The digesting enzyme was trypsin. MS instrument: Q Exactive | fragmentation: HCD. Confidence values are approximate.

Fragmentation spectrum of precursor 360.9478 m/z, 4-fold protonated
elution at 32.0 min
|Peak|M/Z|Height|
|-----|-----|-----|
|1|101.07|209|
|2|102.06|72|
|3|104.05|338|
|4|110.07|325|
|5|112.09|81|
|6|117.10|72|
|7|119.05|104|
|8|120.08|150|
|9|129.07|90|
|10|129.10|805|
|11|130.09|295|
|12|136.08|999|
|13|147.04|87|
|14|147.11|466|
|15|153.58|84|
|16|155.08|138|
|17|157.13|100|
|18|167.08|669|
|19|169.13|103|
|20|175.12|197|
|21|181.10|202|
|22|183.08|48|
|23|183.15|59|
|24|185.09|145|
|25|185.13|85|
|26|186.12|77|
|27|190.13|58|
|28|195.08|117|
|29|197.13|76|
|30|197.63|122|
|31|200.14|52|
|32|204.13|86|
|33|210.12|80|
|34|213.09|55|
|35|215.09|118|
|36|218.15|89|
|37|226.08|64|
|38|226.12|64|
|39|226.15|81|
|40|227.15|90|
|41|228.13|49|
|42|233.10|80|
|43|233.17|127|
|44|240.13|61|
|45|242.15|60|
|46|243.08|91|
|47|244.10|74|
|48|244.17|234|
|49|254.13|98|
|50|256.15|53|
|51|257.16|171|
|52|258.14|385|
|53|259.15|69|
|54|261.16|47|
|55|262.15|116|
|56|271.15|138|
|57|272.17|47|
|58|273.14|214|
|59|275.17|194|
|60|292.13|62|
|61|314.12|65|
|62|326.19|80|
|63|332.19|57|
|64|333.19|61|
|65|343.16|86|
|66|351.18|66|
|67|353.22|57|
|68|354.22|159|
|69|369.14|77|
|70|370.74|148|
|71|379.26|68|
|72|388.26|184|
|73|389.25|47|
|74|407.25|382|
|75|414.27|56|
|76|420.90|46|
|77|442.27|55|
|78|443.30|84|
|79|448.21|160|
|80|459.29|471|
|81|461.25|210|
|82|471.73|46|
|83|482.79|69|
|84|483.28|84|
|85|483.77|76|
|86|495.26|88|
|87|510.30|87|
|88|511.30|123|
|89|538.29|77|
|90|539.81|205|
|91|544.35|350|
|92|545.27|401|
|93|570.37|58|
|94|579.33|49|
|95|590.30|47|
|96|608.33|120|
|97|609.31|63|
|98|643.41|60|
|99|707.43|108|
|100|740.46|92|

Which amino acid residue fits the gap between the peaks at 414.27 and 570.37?
Here the gap is 156.10, a match for arginine (R) with its residue mass of 156.10.

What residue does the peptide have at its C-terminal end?
Lysine (K)

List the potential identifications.
YQAGGSGIHRPVAK
P(correct): 99%

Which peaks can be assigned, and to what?
immonium Q at 101.07 | immonium H at 110.07 | immonium R-NH3 at 112.09 | y1-H2O at 129.10 | y1-NH3 at 130.09 | immonium Y at 136.08 | y1 at 147.11 | y2-H2O at 200.14 | y2 at 218.15 | SGI-H2O internal at 240.13 | SGI internal at 258.14 | b2 at 292.13 | y6(2+) at 354.22 | IHR internal at 407.25 | y4 at 414.27 | y9(2+) at 482.79 | y10(2+) at 511.30 | y11(2+) at 539.81 | y5 at 570.37 | y6 at 707.43
Apparently also in the isolation window: VQDPVTAKPK (3+, m/z 361.55): b2 at 228.13 | y2 at 244.17 | b3 at 343.16 | y4 at 443.30 | y5 at 544.35 | y6 at 643.41 | y7 at 740.46